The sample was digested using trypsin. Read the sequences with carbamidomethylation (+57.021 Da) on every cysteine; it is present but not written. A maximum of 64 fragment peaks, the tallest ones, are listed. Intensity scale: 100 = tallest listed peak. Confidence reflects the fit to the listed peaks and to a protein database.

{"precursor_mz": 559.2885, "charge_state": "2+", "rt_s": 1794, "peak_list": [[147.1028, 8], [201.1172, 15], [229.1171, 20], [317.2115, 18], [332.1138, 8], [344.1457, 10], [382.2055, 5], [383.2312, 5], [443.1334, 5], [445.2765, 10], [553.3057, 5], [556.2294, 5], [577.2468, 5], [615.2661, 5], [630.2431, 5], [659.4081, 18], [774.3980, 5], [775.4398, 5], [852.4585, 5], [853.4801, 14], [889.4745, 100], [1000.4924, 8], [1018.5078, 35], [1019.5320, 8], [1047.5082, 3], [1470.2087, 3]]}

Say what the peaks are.
317.21 [y3], 445.28 [y4], 659.41 [y6], 889.47 [y8], 1018.51 [y9], 229.12 [b2], 344.15 [b3], 1000.49 [y9-H2O], 332.11 [internal DDT]

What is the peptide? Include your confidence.
VEDDTLQGLK (0.99)

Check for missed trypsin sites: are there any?
Zero.

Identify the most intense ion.
m/z 889.4745, ion y8, the last 8 residues (DDTLQGLK), charge 1+.